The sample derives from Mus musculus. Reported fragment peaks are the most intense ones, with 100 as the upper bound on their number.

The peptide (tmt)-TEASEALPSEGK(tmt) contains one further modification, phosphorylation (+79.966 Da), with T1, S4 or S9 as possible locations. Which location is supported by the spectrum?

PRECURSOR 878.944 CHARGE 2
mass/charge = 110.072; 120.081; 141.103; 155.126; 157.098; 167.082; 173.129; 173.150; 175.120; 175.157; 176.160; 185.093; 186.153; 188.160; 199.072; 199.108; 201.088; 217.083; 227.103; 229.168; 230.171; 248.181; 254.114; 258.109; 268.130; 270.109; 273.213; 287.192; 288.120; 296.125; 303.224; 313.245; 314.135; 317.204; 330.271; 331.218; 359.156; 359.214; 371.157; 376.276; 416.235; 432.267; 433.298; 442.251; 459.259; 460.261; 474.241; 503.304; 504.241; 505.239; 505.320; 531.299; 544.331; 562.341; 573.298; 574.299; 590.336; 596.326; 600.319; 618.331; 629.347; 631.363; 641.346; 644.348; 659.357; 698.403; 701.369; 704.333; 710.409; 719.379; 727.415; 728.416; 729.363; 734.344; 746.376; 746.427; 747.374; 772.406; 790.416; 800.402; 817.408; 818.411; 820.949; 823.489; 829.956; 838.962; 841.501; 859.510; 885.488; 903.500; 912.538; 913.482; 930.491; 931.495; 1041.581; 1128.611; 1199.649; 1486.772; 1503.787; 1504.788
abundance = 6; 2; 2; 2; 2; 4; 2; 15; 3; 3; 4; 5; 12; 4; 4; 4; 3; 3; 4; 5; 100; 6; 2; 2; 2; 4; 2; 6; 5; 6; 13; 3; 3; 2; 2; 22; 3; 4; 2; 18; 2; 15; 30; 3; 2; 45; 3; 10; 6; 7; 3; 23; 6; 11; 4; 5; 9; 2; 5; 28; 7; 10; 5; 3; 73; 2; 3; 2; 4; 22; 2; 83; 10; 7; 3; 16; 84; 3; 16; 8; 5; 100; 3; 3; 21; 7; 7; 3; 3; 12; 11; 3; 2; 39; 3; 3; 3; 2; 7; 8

Ion evidence (b5+ at 747.374, b6+ at 818.411 and b7+ at 931.495) fits S9, not S4. Supporting ion data: b2+ at 460.261, b5+ at 747.374 and b6+ at 818.411. Fit: S9, not T1. The site of modification is S9; the peptide is (tmt)-TEASEALPS(ph)EGK(tmt).

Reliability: 99%
Fragment annotation: 818.411 = b6+; 230.171 = tag ion; 747.374 = b5+; 728.416 = y5-H3PO4+; 460.261 = b2+; 931.495 = b7+; 433.298 = y2+; 618.331 = b4+; 531.299 = b3+; 331.218 = b1+; 719.379 = a5+; 829.956 = parent-H3PO4++; 376.276 = y1+; 790.416 = a6+; 432.267 = a2+; 303.224 = a1+; 903.500 = a7+; 562.341 = y3+; 912.538 = y7-H3PO4+; 631.363 = y4-H3PO4+; 503.304 = a3+; 590.336 = a4+; 800.402 = b6-H2O+; 841.501 = y6-H3PO4+; 544.331 = y3-H2O+; 288.120 = int. EAS; 600.319 = b4-H2O+; 199.072 = int. SE-H2O; 270.109 = int. EAS-H2O; 913.482 = b7-H2O+; 1199.649 = y10-H3PO4+; 442.251 = b2-H2O+; 217.083 = int. SE; 1128.611 = y9-H3PO4+; 201.088 = int. EA; 1041.581 = y8-H3PO4+; 359.156 = int. ASEA